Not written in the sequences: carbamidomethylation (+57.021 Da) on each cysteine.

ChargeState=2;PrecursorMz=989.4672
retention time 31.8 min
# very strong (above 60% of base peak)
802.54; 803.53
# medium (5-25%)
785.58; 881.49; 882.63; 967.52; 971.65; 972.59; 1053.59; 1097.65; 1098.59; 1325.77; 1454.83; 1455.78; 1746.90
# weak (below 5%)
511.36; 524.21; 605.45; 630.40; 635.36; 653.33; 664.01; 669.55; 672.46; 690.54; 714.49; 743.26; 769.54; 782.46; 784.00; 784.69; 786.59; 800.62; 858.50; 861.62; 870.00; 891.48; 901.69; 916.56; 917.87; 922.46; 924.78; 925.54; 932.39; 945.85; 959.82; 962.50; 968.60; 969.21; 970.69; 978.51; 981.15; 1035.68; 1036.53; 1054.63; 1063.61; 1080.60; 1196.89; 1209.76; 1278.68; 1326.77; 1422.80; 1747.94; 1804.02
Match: [-17.0265]-QKWITERGDVEEYEGR (almost certain, 99%)
Modifications: cyclisation to pyroglutamate on the N-terminus; Formula: C86H128N24O30; Calculated monoisotopic mass: 1976.9228 Da; Matched intensity: 33%; Bonds covered: 7 of 15; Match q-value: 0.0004; Residues whose order the peaks leave open: Q1-E6, G8-D9, Y13-E14, G15-R16
Explained peaks: 524.21 is y4, 605.45 is y10²⁺, 635.36 is y5-H2O, 653.33 is y5, 782.46 is y6, 881.49 is y7, 882.63 is y7 M+1, 925.54 is b7, 978.51 is y8-H2O, 1053.59 is y9, 1054.63 is y9 M+1, 1097.65 is b9, 1098.59 is b9 M+1, 1209.76 is y10, 1325.77 is b11, 1326.77 is b11 M+1, 1422.80 is y12-NH3, 1454.83 is b12, 1455.78 is b12 M+1, 1746.90 is b14, 1747.94 is b14 M+1

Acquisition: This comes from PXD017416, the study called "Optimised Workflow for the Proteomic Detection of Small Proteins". Sample species: Bacillus subtilis subsp. subtilis str. 168. Sample details: strain: 168 trp+; material: cells (intracellular proteins); extract: Arg-C digest; method: LTQ Orbitrap Elite, CID. MS2 fragmentation method: CID. The fragment scans are low resolution (about ±0.5 m/z).